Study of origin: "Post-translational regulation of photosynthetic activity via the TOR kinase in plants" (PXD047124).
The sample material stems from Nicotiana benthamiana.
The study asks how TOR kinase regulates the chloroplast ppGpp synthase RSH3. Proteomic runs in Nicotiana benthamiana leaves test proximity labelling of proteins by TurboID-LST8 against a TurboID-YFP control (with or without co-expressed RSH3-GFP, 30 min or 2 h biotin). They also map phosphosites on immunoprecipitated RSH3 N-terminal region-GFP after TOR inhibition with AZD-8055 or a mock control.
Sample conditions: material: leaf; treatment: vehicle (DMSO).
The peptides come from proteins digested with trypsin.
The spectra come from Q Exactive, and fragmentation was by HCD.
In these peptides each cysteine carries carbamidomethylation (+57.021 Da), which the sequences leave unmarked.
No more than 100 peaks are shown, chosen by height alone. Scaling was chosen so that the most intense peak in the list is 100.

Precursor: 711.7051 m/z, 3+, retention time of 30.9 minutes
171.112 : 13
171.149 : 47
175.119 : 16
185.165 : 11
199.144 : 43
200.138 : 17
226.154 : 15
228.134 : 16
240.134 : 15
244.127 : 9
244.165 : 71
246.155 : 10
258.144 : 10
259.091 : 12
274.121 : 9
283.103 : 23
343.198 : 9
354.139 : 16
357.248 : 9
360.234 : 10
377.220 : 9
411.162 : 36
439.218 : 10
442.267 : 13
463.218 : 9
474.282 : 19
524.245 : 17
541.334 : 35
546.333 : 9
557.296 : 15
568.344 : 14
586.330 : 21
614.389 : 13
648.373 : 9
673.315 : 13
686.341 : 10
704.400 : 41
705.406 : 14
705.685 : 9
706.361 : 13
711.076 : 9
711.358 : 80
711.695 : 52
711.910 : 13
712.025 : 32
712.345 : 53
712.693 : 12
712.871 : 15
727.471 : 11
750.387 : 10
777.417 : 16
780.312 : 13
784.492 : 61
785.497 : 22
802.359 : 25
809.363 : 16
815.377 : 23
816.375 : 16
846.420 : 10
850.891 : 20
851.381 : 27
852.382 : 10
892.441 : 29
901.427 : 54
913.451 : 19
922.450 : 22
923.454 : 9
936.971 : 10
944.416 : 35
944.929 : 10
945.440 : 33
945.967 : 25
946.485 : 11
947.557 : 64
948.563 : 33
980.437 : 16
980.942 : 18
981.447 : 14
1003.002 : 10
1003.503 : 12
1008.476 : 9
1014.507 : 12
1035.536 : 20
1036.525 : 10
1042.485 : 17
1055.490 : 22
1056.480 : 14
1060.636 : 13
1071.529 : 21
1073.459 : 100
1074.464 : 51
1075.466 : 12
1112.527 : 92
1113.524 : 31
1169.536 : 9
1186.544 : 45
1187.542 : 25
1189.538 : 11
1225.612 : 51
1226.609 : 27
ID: KDVVDEEEEIYGLEKIPK
How sure: 99%
Modifications: none
Formula: C95H153N21O34
Calculated monoisotopic mass: 2132.0889 Da
Matched intensity: 34%
Bonds covered: 15 of 17
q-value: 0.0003
Neutral mass: 2132.093 Da
Stretches of unproven order: E14-K15, P17-K18
Peak labels: 1073.459 is b9, 244.165 is y2, 947.557 is y8, 784.492 is y7, 1074.464 is b9 13C, 1186.544 is b10, 944.416 is b8, 948.563 is y8 13C, 1187.542 is b10 13C, 815.377 is b7, 785.497 is y7 13C, 586.330 is y10-H2O++, 474.282 is y8++, 816.375 is b7 13C, 226.154 is y2-H2O, 557.296 is b5, 614.389 is y5, 1060.636 is y9, 442.267 is b4, 1075.466 is b9 13C2, 1003.503 is y17++ 13C, 727.471 is y6, 936.971 is b16-NH3++, 1003.002 is y17++, 686.341 is b6, 846.420 is y14++, 357.248 is y3, 463.218 is internal-EIYG, 244.127 is b2, 343.198 is b3, 1169.536 is b10-NH3